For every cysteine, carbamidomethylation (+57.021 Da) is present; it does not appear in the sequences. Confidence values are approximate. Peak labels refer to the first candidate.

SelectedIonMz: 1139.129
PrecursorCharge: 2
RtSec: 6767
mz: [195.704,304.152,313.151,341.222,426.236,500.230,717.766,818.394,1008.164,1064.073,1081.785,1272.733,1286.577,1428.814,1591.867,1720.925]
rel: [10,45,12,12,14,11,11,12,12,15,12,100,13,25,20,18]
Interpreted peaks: 426.236 b5-H2O | 1272.733 y12 | 1428.814 y14 | 1591.867 y15 | 1720.925 y16
Suggested sequence: TAISALEYGVPVTLIGEAVFAR
Certainty: 0.60
Precursor neutral mass: 2276.243 Da

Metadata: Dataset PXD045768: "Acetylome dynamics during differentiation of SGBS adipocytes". The sample was obtained from Homo sapiens. Experimental condition: strain: SGBS; material: differentiating adipocytes (cells); treatment: adipogenic differentiation; extract: acetyl-lysine immunoaffinity enriched peptides. Protease: trypsin. The instrument used was Q Exactive HF.